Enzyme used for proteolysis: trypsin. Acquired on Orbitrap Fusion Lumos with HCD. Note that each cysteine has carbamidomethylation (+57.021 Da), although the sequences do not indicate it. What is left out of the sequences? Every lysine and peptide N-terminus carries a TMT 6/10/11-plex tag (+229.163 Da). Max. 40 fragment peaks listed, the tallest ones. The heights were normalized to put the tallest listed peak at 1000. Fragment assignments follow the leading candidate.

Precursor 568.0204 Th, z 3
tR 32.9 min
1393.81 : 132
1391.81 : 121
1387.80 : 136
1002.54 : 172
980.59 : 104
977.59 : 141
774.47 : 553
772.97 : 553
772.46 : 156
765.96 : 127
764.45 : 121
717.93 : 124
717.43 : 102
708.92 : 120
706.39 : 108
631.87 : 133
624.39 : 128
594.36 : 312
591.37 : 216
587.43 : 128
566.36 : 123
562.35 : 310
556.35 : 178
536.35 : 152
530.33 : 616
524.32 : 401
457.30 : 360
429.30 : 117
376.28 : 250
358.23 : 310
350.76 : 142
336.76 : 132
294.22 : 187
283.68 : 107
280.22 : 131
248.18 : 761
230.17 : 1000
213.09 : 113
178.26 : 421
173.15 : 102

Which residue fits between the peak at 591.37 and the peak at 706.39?
Peak-to-peak difference 115.02; matches aspartate (D), residue mass 115.03.

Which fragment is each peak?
{"230.17": "cleaved tag", "294.22": "b1++", "350.76": "b2++", "376.28": "y1", "556.35": "b6++", "562.35": "p-NH3+++", "587.43": "b1", "591.37": "y3", "706.39": "y4", "1002.54": "y7"}

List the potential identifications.
KLPAQDSQK
Estimated confidence: almost certain

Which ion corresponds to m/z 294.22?
At m/z 294.22: b1++, corresponding to the first residue (K), charge 2+.

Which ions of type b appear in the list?
b1, b2 and b6.